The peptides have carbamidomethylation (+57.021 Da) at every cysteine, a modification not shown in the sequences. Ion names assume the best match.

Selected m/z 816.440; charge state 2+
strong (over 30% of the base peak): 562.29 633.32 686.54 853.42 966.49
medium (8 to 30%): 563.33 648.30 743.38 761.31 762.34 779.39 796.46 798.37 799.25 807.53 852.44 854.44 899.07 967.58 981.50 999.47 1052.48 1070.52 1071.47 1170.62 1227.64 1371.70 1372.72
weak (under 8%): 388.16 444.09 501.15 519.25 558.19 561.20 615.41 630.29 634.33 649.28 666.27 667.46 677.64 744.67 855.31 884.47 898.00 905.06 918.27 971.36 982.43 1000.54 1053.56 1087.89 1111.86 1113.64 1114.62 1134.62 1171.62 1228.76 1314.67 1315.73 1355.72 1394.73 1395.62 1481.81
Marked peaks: b4-17 = 388.16; b5-18 = 444.09; b6-18 = 501.15; b6 = 519.25; y5 = 562.29; y5 M+1 = 563.33; y6-18 = 615.41; y6 = 633.32; y6 M+1 = 634.33; b7-18 = 648.30; b7-18 M+1 = 649.28; b7 = 666.27; y14(2+) = 686.54; y15(2+) = 743.38; b8-18 = 761.31; b8-18 M+1 = 762.34; b8 = 779.39; y7 = 796.46; prec-18(2+) = 807.53; y8 = 853.42; y8 M+1 = 854.44; y9 = 966.49; y9 M+1 = 967.58; b10-18 = 981.50; b10-18 M+1 = 982.43; b10 = 999.47; b10 M+1 = 1000.54; b11-18 = 1052.48; b11-18 M+1 = 1053.56; b11 = 1070.52; b11 M+1 = 1071.47; y10 = 1113.64; y10 M+1 = 1114.62; y11 = 1170.62; y11 M+1 = 1171.62; y12 = 1227.64; y12 M+1 = 1228.76; y13 = 1314.67; y13 M+1 = 1315.73; y14 = 1371.70; y14 M+1 = 1372.72; b14 = 1394.73; b14 M+1 = 1395.62; b15 = 1481.81
Match: FLGSGGFIGYAPNLSK(+4) [0.99]
Formula: C77H110[2H]4N18O21
Monoisotopic mass: 1630.8657 Da
From protein: Procollagen-lysine,2-oxoglutarate 5-dioxygenase 1 (PLOD1, Q02809)

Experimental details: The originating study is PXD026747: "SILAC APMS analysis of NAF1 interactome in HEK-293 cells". The sample under study is from Homo sapiens. Experimental condition: strain: Flp-In T-REx 293; material: cells; time: 3 h induction. The enzyme used for digestion was trypsin. Mass spectrometer used: LTQ Orbitrap Elite. The fragment scans are low resolution (about ±0.5 m/z).